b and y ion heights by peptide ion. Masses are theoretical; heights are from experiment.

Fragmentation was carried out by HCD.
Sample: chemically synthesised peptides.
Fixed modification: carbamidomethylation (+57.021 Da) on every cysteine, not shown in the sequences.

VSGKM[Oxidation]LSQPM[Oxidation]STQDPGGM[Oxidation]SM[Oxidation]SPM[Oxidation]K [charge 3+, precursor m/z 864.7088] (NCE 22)
147.113 2 y1
187.108 2 b2
372.224 2 b4
391.201 11 y3
472.747 2 b9^2+
478.233 6 y4
519.260 2 b5
535.719 100 y10^2+
546.265 7 b10^2+
589.781 4 b11^2+
593.233 16 y11^2+
625.268 3 y5
632.344 12 b6
640.305 7 b12^2+
657.262 7 y12^2+
704.334 18 b13^2+
707.786 5 y13^2+
712.300 9 y6
719.376 12 b7
751.302 9 y14^2+
761.847 80 b14^2+
810.374 4 b15^2+
838.885 2 b16^2+
847.434 73 b8
873.346 98 y16^2+
916.357 6 y8
937.375 9 y17^2+
940.913 2 b18^2+
973.379 7 y9
980.891 6 y18^2+
1037.433 2 y19^2+
1057.947 2 b20^2+
1070.432 66 y10
1091.522 7 b10
1101.463 2 b21^2+
1178.554 3 b11
1185.458 22 y11
1203.509 2 y22^2+
1279.602 3 b12
1313.517 6 y12
1407.661 4 b13
1414.565 2 y13
1522.688 19 b14

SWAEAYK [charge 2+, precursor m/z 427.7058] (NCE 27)
147.113 6 y1
274.119 27 b2
310.176 11 y2
345.156 2 b3
381.213 12 y3
384.190 3 y6^2+
474.198 1 b4
510.256 9 y4
581.293 100 y5
767.372 5 y6

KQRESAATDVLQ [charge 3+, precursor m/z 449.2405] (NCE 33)
147.076 85 y1
257.161 1 b2
260.160 9 y2
350.690 2 b6^2+
386.209 7 b7^2+
413.262 1 b3
436.733 6 b8^2+
494.246 100 b9^2+
542.305 2 b4
543.781 24 b10^2+
629.337 1 b5
700.374 2 b6
771.411 3 b7
872.458 1 b8
987.485 19 b9
1086.554 5 b10

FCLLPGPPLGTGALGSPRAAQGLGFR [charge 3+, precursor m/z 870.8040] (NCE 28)
175.119 1 y1
308.106 40 b2
421.190 81 b3
534.274 14 b4
608.831 1 y12^2+
631.327 1 b5
688.349 1 b6
729.402 1 y15^2+
779.926 1 y16^2+
808.437 2 y17^2+
819.447 1 y8
913.505 3 y19^2+
962.032 7 y20^2+
990.542 5 y21^2+
1031.549 4 b21^2+
1039.069 100 y22^2+
1095.611 3 y23^2+
1152.153 2 y24^2+

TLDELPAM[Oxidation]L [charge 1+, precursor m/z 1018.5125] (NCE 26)
215.139 1 b2
279.137 7 y2
330.166 2 b3
350.174 2 y3
447.227 100 y4
459.209 6 b4
560.311 7 y5
572.293 5 b5
669.345 1 b6
740.383 2 b7
804.381 1 y7
887.418 11 b8

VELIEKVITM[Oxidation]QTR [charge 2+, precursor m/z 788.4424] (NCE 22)
175.119 24 y1
229.118 18 b2
276.167 18 y2
342.202 38 b3
455.286 20 b4
551.261 15 y4
617.845 19 y10^2+
652.308 28 y5
674.387 100 y11^2+
738.908 25 y12^2+
765.392 51 y6
811.492 49 b7
864.461 49 y7
924.576 17 b8
992.556 16 y8
1121.598 35 y9

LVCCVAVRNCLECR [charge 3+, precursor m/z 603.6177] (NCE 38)
175.119 29 y1
213.160 13 b2
335.150 28 y2
373.190 2 b3
464.192 3 y3
504.229 7 y7^2+
553.763 9 y8^2+
589.282 26 y9^2+
638.816 22 y10^2+
718.831 32 y11^2+
798.847 100 y12^2+
848.381 17 y13^2+
851.350 9 y6

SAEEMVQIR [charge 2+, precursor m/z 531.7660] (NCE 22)
159.076 75 b2
175.119 31 y1
288.119 48 b3
288.203 33 y2
323.689 8 y5^2+
416.262 81 y3
417.162 42 b4
452.731 63 y7^2+
488.250 10 y8^2+
515.330 82 y4
548.202 25 b5
646.370 80 y5
647.271 19 b6
775.413 100 y6
888.413 7 b8
904.456 82 y7

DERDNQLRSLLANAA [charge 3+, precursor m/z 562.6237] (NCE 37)
161.092 20 y2
401.178 4 b3
514.249 6 b8^2+
516.205 7 b4
557.765 17 b9^2+
614.307 46 b10^2+
670.849 79 b11^2+
706.368 74 b12^2+
758.306 4 b6
763.390 100 b13^2+

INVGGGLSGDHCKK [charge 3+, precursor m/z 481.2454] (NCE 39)
147.113 30 y1
228.134 98 b2
275.208 16 y2
286.652 3 y4^2+
372.677 6 y6^2+
416.193 31 y7^2+
435.238 52 y3
472.735 6 y8^2+
501.245 15 y9^2+
529.756 11 y10^2+
558.267 24 y11^2+
572.297 72 y4
607.801 3 y12^2+
687.324 3 y5
744.346 39 y6
831.378 100 y7
944.462 5 y8
1001.483 9 y9
1058.505 10 y10
1115.526 42 y11

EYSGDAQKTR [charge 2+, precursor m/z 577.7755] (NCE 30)
276.167 14 y2
388.206 19 y7^2+
431.723 57 y8^2+
513.254 22 y9^2+
603.357 21 y5
718.384 13 y6
775.406 43 y7
862.438 100 y8

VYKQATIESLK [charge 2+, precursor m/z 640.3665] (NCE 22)
147.113 6 y1
263.139 13 b2
347.229 7 y3
391.234 13 b3
476.271 3 y4
509.301 100 y9^2+
519.293 13 b4
589.356 3 y5
590.330 7 b5
590.832 32 y10^2+
690.403 13 y6
761.440 27 y7
804.461 3 b7
889.499 57 y8
933.504 6 b8
1017.594 27 y9
1133.620 6 b10